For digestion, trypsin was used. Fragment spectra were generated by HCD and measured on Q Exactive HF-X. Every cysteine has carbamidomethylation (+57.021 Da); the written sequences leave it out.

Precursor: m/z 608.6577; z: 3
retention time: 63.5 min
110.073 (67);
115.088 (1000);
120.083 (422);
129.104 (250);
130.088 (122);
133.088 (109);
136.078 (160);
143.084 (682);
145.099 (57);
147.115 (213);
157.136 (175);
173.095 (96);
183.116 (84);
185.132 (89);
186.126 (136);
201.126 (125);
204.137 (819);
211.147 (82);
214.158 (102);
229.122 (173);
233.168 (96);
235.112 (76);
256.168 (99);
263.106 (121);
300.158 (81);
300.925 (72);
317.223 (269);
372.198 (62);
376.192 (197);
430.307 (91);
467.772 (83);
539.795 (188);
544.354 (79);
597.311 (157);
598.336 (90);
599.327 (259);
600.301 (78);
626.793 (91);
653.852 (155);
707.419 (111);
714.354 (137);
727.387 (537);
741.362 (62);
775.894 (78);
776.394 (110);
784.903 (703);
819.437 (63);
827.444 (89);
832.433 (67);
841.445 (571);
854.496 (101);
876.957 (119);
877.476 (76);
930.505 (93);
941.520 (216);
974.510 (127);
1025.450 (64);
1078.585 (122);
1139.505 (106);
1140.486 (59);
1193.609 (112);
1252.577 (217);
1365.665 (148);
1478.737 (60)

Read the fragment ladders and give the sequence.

Precursor (3+) at m/z 608.6577: neutral mass 1822.951 Da.

y series read C-terminus first; origin at water plus a proton (19.018):
y1 147.115: +128.097 = K
y2 204.137: +57.022 = G
y3 317.223: +113.086 = L/I
y4 430.307: +113.084 = L/I
y5 544.354: +114.047 = N
y6 707.419: +163.065 = Y
y7 854.496: +147.077 = F
y8 941.520: +87.024 = S
y9 1078.585: +137.065 = H
y10 1193.609: +115.024 = tentatively D
The gap from the last y ion to the whole peptide (MH+) is 630.35, which corresponds to an unassigned stretch

With a proton (1.007) as the starting point, the b ladder from the N-terminus reads:
b2 143.084: +142.077 = tentatively A + A
b3 256.168: +113.084 = L/I

Across the two ladders, b 256.168 to the complement of y 1193.609: 375.19 = an unassigned stretch

These singly charged ions give only part of the sequence: (142.077 Da)L(375.19 Da)(115.024 Da)HSFYNLLGK. Each L may be isoleucine.

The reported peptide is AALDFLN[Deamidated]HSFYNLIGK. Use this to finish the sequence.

- AA: calculated 142.074, observed 142.077
- DFL: calculated 375.179, observed 375.19
- N[Deamidated]: calculated 115.027, observed 115.024
The peptide's calculated mass is 1822.925 Da.

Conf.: 99%
Annotated peaks:
110.073	Imm-H
115.088	a(2)
120.083	Imm-F
129.104	y(1)-H2O
130.088	y(1)-NH3
136.078	Imm-Y
143.084	b(2)
147.115	y(1)
157.136	internal AL-CO
185.132	internal AL
186.126	y(2)-H2O
201.126	internal LD-CO
204.137	y(2)
229.122	internal LD
235.112	internal SF
256.168	b(3)
263.106	internal DF
300.158	internal ALD
317.223	y(3)
376.192	internal LDF
430.307	y(4)
539.795	y(9) 2+
544.354	y(5)
597.311	y(10) 2+
653.852	y(11) 2+
707.419	y(6)
727.387	y(12) 2+
775.894	y(13)-H2O 2+
776.394	y(13)-NH3 2+
784.903	y(13) 2+
832.433	y(14)-H2O 2+
841.445	y(14) 2+
854.496	y(7)
876.957	y(15) 2+
941.520	y(8)
1078.585	y(9)
1193.609	y(10)